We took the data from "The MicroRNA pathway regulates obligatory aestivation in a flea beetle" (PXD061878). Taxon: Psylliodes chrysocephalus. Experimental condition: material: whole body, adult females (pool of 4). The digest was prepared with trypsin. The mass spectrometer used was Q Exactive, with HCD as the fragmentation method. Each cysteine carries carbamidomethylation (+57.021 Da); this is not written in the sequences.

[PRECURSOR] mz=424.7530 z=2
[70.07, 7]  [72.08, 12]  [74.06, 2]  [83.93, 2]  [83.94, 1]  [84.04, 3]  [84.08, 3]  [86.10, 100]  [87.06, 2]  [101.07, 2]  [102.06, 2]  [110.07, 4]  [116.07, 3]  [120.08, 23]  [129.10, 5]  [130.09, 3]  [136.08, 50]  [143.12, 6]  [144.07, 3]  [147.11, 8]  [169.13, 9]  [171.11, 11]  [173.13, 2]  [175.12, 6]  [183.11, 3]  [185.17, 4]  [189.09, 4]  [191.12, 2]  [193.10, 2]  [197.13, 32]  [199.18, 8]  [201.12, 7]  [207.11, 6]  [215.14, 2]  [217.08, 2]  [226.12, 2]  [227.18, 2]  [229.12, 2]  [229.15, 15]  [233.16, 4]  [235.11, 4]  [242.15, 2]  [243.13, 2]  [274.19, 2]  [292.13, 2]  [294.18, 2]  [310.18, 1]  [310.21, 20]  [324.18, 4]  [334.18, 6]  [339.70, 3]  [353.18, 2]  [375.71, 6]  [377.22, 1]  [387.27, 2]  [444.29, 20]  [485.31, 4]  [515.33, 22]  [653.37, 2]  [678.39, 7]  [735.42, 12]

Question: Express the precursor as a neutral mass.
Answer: Evaluating 2 × (m/z − 1.00728) gives 847.491 Da.

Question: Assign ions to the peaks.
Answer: 72.08 = imm(V), 86.10 = imm(L/I), 136.08 = imm(Y), 143.12 = a2, 171.11 = b2, 175.12 = y1, 207.11 = internal YA-28, 235.11 = internal YA, 242.15 = internal AGL, 274.19 = y2, 292.13 = internal GYA, 334.18 = b3, 339.70 = y6^2+, 387.27 = y3, 444.29 = y4, 515.33 = y5, 678.39 = y6, 735.42 = y7

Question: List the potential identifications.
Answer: LGYAGLVR [0.99]

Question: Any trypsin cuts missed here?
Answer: It has none.